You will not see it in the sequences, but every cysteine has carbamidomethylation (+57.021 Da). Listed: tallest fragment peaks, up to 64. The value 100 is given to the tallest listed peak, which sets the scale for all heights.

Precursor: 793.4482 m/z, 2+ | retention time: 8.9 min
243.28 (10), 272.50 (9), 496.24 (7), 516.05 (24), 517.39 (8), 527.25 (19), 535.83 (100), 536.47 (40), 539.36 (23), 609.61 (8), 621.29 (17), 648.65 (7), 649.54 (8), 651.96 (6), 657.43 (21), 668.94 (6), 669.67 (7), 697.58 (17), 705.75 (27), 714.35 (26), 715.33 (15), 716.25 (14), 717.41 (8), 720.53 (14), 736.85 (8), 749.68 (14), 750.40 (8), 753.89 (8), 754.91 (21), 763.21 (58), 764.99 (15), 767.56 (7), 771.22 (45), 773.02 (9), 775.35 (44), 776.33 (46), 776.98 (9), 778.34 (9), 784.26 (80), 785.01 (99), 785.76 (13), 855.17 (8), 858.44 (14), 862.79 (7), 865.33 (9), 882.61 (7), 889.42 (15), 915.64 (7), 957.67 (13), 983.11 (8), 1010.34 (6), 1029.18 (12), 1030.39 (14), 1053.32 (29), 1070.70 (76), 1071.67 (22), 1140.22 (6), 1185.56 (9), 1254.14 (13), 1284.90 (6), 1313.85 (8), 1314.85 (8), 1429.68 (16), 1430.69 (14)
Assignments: y5 (669.67) | y7 (882.61) | y9 (1070.70) | y9²⁺ (535.83) | y10 (1185.56) | y11 (1313.85) | y11²⁺ (657.43) | y12²⁺ (714.35) | b10 (1030.39) | y4-NH3 (539.36) | a9 (889.42) | b5 or b10²⁺ (516.05) | y6-H2O or y13²⁺ (750.40) | parent-H2O²⁺ (784.26) | y9 isotope (1071.67)
Call: SANKDSTNVIKRPR (confidence 99%)
Molecular formula: C65H116N24O22
Calculated mass: 1584.8696 Da
Precursor mass error: +7.7 ppm
Backbone bonds with an ion: 7 of 13
Species: Trichococcus patagoniensis

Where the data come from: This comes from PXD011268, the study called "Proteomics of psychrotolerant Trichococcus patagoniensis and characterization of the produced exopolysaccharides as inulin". Organism of origin: Trichococcus patagoniensis. Recorded for this sample: strain: DSM 18806T; material: cells; treatment: growth at 0 °C; extract: French press lysate, in-gel tryptic digest; fraction: gel slice b. Protein cleavage by trypsin. Spectra from LTQ Orbitrap, fragmentation method CID. Fragment m/z values are accurate only to about 0.5.